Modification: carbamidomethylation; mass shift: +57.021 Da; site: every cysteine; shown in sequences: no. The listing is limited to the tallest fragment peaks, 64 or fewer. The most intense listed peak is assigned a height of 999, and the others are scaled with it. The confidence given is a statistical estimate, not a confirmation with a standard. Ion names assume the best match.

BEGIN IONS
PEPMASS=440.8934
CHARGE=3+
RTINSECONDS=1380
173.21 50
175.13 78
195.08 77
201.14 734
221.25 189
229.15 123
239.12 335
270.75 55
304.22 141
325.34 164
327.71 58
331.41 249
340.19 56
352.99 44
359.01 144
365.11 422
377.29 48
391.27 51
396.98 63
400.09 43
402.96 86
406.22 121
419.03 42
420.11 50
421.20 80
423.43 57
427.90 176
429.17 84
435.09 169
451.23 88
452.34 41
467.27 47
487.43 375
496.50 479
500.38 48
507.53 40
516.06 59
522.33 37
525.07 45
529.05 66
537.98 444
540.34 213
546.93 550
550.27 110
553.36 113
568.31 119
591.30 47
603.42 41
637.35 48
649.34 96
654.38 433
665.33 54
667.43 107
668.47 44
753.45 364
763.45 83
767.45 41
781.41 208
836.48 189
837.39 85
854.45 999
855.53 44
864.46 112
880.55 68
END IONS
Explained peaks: 175.13 = y1 +R, 304.22 = y2 +E, 221.25 = y3(2+) +H, 540.34 = y4 +V, 270.75 = y4(2+), 654.38 = y5 +N, 327.71 = y5(2+), 753.45 = y6 +V, 377.29 = y6(2+), 854.45 = y7 +T, 427.90 = y7(2+), 496.50 = y8(2+) +H, 331.41 = y8(3+), 546.93 = y9(2+) +T, 365.11 = y9(3+), 603.42 = y10(2+) +I, 402.96 = y10(3+), 229.15 = b2 +DI, 467.27 = b4 +TH, 568.31 = b5 +T, 667.43 = b6 +V, 781.41 = b7 +N, 391.27 = b7(2+), 880.55 = b8 +V, 522.33 = y4-18, 637.35 = y5-17, 836.48 = y7-18, 487.43 = y8-18(2+), 537.98 = y9-18(2+), 550.27 = b5-18, 649.34 = b6-18, 763.45 = b7-18, 201.14 = a2, 325.34 = b6-18(2+) or y8-18(3+), 435.09 = parent-18(3+), 668.47 = b6 iso1, 837.39 = y7-18 iso1, 855.53 = y7 iso1
Suggested sequence: DITHTVNVHER
Conf.: confident, 99%
PTMs: none; Error: +0.1 ppm; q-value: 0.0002; Order not fixed by the main ion series: none

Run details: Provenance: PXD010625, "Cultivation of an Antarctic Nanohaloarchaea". Sample details: run type: fraction series; organism: Candidatus Nanohaloarchaeum antarcticus with Halorubrum lacusprofundi (enrichment co-culture); material: cells (whole cell protein extract); extract: SDS-PAGE gel slice, in-gel trypsin digest; fraction: gel slice 95-175 kDa. Proteolysis was carried out with trypsin. Data acquired on Orbitrap Fusion Lumos. Fragment masses are of low resolution, good to about 0.5 m/z.